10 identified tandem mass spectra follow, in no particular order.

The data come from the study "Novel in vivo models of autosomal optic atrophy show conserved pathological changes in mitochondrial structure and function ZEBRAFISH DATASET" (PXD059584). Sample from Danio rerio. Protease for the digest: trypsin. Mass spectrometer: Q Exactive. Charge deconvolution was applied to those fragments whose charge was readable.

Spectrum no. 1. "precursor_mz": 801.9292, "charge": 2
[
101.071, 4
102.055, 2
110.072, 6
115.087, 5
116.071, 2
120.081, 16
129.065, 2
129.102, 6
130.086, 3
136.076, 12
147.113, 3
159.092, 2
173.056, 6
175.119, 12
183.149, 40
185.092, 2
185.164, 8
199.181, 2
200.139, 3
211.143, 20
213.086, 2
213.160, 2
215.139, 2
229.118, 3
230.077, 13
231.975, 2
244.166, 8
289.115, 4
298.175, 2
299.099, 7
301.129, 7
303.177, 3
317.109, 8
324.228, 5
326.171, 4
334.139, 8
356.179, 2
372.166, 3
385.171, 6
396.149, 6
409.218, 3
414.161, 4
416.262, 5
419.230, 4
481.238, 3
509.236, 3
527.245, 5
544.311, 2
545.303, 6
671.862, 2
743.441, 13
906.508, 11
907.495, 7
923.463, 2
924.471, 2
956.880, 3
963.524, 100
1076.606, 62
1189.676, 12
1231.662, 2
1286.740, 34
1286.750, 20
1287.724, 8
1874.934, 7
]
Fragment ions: y8 963.52 | y9 1076.61 | int(PI-CO) 183.15 | int(PI) 211.14 | y11 1286.75 | y6 743.44 | b3 230.08 | y1 175.12 | Imm-Y 136.08 | y7 906.51 | b4 317.11 | b4-H2O 299.10 | y4 545.30 | b5-H2O 396.15 | b2 173.06 | int(PIL) 324.23 | b6 527.25 | y3 416.26 | Imm-Q 101.07 | a4 289.12 | b5 414.16 | int(GYVV) 419.23 | b6-H2O 509.24 | y2 303.18 | int(VE) 229.12 | int(SPI) 298.18 | int(SP) 185.09 | int(PILGY) 544.31 | Imm-E 102.06
Best match: DGGSPILGYVVEIQR
Probability correct: 0.99

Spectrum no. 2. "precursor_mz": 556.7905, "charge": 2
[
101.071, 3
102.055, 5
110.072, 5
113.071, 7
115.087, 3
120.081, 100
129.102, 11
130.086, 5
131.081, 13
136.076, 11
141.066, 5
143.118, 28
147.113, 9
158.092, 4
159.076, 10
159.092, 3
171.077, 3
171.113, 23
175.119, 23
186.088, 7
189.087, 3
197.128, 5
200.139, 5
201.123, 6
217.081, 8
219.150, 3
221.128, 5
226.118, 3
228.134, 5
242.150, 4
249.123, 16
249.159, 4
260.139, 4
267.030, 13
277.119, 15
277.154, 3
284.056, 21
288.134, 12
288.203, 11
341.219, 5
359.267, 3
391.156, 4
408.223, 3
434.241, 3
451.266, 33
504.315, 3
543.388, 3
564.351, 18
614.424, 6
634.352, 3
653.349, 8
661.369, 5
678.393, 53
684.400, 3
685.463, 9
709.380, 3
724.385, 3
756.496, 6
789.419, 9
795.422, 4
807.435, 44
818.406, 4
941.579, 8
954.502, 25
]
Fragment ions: Imm-F 120.08 | y5 678.39 | y6 807.44 | y3 451.27 | y7 954.50 | y1 175.12 | y4 564.35 | int(TF) 249.12 | int(FE) 277.12 | a2 131.08 | b3-H2O 288.13 | y2 288.20 | Imm-Y 136.08 | b2 159.08 | y6-H2O 789.42 | int(NI-CO) 200.14 | int(TF-CO) 221.13 | y5-NH3 661.37 | int(NI) 228.13 | Imm-E 102.06 | b2-H2O 141.07 | y1-NH3 158.09 | int(IY-CO) 249.16 | int(IY) 277.15 | y3-NH3 434.24
Best match: GTFENIYLR
Probability correct: 0.99

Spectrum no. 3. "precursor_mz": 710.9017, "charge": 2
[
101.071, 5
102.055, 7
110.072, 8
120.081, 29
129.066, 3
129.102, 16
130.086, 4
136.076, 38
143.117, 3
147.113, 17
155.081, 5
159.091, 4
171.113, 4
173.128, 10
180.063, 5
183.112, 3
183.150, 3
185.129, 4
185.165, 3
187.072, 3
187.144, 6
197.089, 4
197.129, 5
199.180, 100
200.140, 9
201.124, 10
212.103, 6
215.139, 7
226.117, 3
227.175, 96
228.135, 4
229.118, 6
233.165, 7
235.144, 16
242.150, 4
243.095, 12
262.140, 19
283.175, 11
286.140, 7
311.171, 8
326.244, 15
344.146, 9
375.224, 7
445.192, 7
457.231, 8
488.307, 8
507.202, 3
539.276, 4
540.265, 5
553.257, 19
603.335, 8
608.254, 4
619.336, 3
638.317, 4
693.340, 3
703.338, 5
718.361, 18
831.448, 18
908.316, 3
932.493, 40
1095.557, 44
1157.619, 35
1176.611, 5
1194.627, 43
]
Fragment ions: a2 199.18 | b2 227.18 | y9 1095.56 | y10 1194.63 | y8 932.49 | Imm-Y 136.08 | y2 262.14 | y6 718.36 | y7 831.45 | y1 147.11 | y1-H2O 129.10 | b3 326.24 | int(ID-CO) 201.12 | int(IDD) 344.15 | y5 603.34 | y4 488.31 | int(IDDL) 457.23 | y3 375.22 | int(TI) 215.14 | int(TIDD) 445.19 | int(ID) 229.12 | int(TI-CO) 187.14 | int(TI-H2O) 197.13 | y10-H2O 1176.61 | y1-NH3 130.09 | y9-H2O(2+) 539.28
Best match: LIVYTIDDLIDK
Probability correct: 0.99

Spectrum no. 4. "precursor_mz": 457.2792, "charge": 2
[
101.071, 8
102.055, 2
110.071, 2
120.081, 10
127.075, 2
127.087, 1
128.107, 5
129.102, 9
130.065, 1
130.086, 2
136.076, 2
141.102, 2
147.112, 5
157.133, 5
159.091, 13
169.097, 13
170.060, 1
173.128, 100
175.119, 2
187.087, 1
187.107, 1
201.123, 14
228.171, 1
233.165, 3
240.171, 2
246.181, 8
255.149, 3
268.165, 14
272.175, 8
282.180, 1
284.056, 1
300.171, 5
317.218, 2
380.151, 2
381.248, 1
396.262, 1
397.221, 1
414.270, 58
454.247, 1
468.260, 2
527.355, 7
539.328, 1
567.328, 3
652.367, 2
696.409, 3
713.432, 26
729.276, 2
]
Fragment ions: a2 173.13 | y4 414.27 | y6 713.43 | int(PAV) 268.17 | b2 201.12 | int(PA) 169.10 | Imm-W 159.09 | y1-H2O 129.10 | int(WL-CO) 272.18 | y2 246.18 | y5 527.36 | y1 147.11 | int(WL) 300.17 | y6-NH3 696.41 | y3 317.22 | y1-NH3 130.09 | int(WLPA) 468.26 | int(PA-CO) 141.10 | y4-H2O 396.26 | int(LPA) 282.18 | y2-H2O 228.17 | int(WLP) 397.22 | int(LPAV) 381.25
Best match: TVWLPAVK
Probability correct: 0.99

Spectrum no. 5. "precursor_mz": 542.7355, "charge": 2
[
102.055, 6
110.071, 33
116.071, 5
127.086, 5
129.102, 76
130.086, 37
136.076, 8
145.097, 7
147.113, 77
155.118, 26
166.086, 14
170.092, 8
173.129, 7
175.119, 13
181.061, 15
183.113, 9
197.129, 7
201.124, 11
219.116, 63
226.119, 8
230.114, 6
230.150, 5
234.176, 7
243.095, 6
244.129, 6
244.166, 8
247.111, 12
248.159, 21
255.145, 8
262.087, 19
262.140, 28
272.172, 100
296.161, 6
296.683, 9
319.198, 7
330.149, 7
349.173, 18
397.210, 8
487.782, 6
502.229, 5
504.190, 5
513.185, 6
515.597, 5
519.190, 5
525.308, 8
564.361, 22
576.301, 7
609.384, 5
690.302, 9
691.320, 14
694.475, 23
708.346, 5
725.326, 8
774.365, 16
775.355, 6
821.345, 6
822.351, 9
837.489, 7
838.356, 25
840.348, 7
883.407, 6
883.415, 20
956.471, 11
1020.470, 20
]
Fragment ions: y1 147.11 | y1-H2O 129.10 | a2 219.12 | y1-NH3 130.09 | y2 262.14 | y7 838.36 | y3 349.17 | y7-CH4SO 774.37 | y6 691.32 | b2 247.11 | b2-CH4SO 183.11 | y5 576.30 | b3-CH4SO 330.15 | y7-NH3 821.35 | y2-H2O 244.13
Best match: M[+15.9949]VM[+15.9949]DNISDK
Probability correct: 0.99

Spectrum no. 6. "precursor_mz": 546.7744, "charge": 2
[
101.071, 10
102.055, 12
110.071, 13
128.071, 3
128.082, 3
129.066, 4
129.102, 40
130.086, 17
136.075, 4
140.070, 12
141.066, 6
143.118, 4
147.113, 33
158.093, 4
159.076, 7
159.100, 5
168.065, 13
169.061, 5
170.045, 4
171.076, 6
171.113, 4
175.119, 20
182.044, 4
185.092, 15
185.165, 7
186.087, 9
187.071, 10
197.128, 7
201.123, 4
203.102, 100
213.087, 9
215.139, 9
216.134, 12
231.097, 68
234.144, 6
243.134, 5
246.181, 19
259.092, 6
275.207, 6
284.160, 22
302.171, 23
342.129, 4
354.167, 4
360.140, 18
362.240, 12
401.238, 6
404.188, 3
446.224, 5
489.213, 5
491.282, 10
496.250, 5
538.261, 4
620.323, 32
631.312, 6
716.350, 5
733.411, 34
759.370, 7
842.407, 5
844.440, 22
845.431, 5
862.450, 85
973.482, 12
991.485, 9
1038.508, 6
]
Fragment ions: a2 203.10 | y7 862.45 | b2 231.10 | y1-H2O 129.10 | y6 733.41 | y1 147.11 | y5 620.32 | y7-H2O 844.44 | b3 360.14 | y1-NH3 130.09 | y3 362.24 | Imm-E 102.06 | int(SK) 216.13 | y8-H2O 973.48 | y4 491.28 | int(EL-CO) 215.14 | b2-H2O 213.09 | y8 991.49 | int(EE) 259.09 | y2 275.21 | y7-NH3 845.43 | y8(2+) 496.25 | int(EL) 243.13 | b3-H2O 342.13 | precursor-NH3(2+) 538.26
Best match: TEELEESKK
Probability correct: 0.99

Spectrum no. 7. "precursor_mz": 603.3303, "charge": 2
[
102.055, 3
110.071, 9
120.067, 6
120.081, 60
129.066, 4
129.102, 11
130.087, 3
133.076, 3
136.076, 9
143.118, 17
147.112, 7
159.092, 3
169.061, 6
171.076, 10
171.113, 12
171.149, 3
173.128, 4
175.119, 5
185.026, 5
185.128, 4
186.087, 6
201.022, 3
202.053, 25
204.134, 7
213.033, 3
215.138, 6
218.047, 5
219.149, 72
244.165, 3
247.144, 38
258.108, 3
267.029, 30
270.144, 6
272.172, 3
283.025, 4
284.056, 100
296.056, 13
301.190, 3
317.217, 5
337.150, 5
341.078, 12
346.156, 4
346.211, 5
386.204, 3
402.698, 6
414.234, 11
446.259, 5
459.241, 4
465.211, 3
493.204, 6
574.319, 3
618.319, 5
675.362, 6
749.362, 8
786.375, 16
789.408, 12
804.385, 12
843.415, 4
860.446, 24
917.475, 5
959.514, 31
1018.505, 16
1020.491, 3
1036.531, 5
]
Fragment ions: a2 219.15 | Imm-F 120.08 | b2 247.14 | y9 959.51 | y8 860.45 | y7 789.41 | y1-H2O 129.10 | y2 204.13 | y1 147.11 | y6 675.36 | y3 317.22 | b3 346.21 | y4 446.26 | y8-NH3 843.42 | y5 574.32 | y1-NH3 130.09 | Imm-E 102.06 | y7-H2O(2+) 386.20
Best match: FVVANTQELGK
Probability correct: 0.99

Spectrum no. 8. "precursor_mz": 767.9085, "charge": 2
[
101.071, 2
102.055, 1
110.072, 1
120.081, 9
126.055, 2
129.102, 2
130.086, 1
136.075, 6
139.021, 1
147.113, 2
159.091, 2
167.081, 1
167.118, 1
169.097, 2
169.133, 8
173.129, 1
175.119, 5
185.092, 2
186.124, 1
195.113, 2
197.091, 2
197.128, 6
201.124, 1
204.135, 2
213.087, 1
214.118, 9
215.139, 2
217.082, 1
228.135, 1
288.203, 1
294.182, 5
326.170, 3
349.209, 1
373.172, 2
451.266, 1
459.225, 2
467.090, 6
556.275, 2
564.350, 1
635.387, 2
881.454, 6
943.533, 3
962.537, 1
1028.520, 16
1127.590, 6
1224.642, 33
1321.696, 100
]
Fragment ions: y11 1321.70 | y10 1224.64 | y8 1028.52 | Imm-F 120.08 | b2 214.12 | int(PV-CO) 169.13 | y7 881.45 | y9 1127.59 | Imm-Y 136.08 | int(PV) 197.13 | y1 175.12 | int(PPV) 294.18 | int(PPVFD) 556.28 | y5 635.39 | int(PP) 195.11 | b2-NH3 197.09 | int(PVFD) 459.23 | y4 564.35 | y2 288.20 | y3 451.27 | int(PP-CO) 167.12 | a2 186.12
Best match: VNPPVFDMALYLR
Probability correct: 0.99

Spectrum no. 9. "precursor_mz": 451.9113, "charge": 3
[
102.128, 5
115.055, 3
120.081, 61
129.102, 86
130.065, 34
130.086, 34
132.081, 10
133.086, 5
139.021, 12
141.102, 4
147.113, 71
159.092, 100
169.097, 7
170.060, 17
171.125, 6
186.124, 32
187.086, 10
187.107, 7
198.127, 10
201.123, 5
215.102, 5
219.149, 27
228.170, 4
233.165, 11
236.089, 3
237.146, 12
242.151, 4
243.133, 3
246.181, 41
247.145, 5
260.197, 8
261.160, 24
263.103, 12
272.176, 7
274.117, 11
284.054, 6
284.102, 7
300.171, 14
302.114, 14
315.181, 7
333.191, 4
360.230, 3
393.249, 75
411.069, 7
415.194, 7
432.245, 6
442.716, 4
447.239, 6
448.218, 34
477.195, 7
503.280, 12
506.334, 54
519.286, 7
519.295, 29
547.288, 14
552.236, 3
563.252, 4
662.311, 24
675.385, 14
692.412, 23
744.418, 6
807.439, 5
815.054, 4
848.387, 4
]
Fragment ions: Imm-W 159.09 | y1-H2O 129.10 | y3 393.25 | y1 147.11 | Imm-F 120.08 | y4 506.33 | y2 246.18 | b4 448.22 | y1-NH3 130.09 | b2 186.12 | a5 519.30 | int(FV-CO) 219.15 | b6 662.31 | int(LF) 261.16 | y5 692.41 | int(WL) 300.17 | int(DW) 302.11 | b5 547.29 | y5-NH3 675.39 | int(FD) 263.10 | int(LF-CO) 233.17 | int(DW-CO) 274.12 | b2-NH3 169.10 | int(DV-CO) 187.11 | int(WL-CO) 272.18 | int(DWL) 415.19 | b3-H2O 315.18 | int(FDVD) 477.20 | int(WLF) 447.24 | y6 807.44 | int(DV) 215.10 | int(FV) 247.15 | y2-H2O 228.17 | b7 848.39 | b3 333.19 | int(LFV) 360.23
Best match: GKFDVDWLFVK
Probability correct: 0.99

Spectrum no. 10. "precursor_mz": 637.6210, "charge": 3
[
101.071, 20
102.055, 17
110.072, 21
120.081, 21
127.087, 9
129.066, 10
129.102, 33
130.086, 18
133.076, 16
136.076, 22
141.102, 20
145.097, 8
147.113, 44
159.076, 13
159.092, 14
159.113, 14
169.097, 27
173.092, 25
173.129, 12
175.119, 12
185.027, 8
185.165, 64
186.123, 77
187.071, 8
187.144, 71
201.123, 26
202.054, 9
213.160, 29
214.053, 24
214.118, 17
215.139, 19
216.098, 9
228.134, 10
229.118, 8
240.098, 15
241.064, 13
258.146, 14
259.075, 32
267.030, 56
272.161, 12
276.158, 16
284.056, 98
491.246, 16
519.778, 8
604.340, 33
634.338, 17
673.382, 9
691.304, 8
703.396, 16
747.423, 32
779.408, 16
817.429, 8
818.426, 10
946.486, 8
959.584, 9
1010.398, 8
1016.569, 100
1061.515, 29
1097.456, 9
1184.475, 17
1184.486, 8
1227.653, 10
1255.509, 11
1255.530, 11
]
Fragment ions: a2 186.12 | y1 147.11 | y1-H2O 129.10 | Imm-Y 136.08 | Imm-H 110.07 | Imm-F 120.08 | Imm-Q 101.07 | y1-NH3 130.09 | b2 214.12 | Imm-E 102.06 | y2 276.16 | y2-H2O 258.15 | y11 1255.53 | y9 1097.46 | y5 691.30 | y10 1184.49
Best match: NVQQSVASSFGDHYDEK
Probability correct: 0.90